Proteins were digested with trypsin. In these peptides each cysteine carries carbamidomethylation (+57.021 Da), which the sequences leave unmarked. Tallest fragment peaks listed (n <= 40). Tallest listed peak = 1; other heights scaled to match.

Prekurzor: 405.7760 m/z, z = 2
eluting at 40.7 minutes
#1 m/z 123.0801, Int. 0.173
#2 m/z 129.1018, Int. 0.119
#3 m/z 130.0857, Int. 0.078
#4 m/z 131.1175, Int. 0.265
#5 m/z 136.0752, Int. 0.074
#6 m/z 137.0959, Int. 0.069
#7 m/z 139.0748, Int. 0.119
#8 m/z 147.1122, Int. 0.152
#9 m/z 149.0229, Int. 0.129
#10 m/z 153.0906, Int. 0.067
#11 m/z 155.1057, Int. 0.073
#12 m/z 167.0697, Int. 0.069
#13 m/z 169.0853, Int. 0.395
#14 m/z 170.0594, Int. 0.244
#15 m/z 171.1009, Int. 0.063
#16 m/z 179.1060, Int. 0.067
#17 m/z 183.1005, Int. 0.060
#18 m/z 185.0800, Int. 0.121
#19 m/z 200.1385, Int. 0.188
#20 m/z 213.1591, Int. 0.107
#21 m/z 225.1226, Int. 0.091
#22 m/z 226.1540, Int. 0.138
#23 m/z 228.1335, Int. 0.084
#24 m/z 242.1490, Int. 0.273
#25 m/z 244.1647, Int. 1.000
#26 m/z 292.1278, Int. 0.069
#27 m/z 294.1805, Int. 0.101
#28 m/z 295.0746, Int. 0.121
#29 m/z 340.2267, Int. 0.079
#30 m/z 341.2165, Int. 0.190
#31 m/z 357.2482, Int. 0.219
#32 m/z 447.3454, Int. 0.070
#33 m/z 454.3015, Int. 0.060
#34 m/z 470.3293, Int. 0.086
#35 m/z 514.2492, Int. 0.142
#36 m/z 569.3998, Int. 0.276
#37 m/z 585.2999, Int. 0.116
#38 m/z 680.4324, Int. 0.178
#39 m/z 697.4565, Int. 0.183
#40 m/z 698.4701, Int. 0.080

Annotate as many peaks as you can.
129.1018 (y1-H2O); 130.0857 (y1-NH3); 147.1122 (y1); 200.1385 (int. QV-CO); 213.1591 (int. VI); 225.1226 (b2-NH3); 226.1540 (y2-H2O); 228.1335 (int. QV); 242.1490 (b2); 244.1647 (y2); 341.2165 (b3); 357.2482 (y3); 454.3015 (b4); 470.3293 (y4); 569.3998 (y5); 680.4324 (y6-NH3); 697.4565 (y6)

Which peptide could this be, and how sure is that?
IQVILPK
Match confidence: 0.99

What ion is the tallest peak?
m/z 244.1647 is y2: the last 2 residues (PK), charge 1+.

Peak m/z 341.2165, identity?
The annotation at m/z 341.2165 is b3, which stands for the first 3 residues (IQV), charge 1+.

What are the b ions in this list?
b2, b3 and b4.